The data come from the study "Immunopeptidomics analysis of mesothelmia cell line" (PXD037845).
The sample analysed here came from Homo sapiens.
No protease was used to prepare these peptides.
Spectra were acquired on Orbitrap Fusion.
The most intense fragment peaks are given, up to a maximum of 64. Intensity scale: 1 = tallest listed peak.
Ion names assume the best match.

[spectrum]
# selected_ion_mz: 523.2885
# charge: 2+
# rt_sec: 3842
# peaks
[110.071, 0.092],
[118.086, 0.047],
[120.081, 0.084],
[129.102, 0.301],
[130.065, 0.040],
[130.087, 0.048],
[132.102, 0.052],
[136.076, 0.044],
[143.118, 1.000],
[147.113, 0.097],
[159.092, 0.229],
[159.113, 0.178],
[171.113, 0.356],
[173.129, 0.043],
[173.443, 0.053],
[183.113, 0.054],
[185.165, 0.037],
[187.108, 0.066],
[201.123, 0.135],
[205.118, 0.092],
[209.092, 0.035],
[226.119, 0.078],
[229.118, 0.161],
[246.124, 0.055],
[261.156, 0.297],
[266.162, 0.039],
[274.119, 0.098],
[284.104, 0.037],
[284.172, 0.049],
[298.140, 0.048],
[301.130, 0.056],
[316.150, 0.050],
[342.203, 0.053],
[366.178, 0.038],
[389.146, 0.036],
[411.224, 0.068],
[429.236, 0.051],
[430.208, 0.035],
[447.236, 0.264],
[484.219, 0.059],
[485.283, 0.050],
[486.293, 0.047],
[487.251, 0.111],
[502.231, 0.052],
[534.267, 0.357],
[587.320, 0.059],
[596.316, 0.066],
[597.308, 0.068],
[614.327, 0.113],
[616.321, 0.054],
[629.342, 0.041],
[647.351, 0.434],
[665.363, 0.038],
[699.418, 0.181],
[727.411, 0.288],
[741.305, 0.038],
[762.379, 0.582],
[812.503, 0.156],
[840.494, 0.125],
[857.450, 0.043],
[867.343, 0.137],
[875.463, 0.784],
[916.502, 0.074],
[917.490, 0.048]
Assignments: 147.113 (y1 +K); 261.156 (y2 +N); 447.236 (y3 +W); 534.267 (y4 +S); 647.351 (y5 +L); 762.379 (y6 +D); 875.463 (y7 +L); 171.113 (b2 +AV); 129.102 (y1-H2O); 130.087 (y1-NH3); 430.208 (y3-NH3); 629.342 (y5-H2O); 857.450 (y7-H2O); 143.118 (a2); 173.129 (int. LS-CO); 183.113 (int. LS-H2O); 201.123 (int. LS); 229.118 (int. LD); 246.124 (int. SW-CO); 274.119 (int. SW); 298.140 (int. DLS-H2O); 301.130 (int. WN); 316.150 (int. DLS); 342.203 (int. LDL); 429.236 (int. LDLS); 502.231 (int. DLSW); 159.092 (imm(W))
Plausible peptides:
  AVLDLSWNK | 99%
Precursor error: +2.0 ppm
Intensity explained: 67%
Backbone bonds with an ion: 7 of 8
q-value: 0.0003
From protein: Periodic tryptophan protein 1 homolog (PWP1, Q13610)
Protein's organism: Homo sapiens
Neutral mass: 1044.562 Da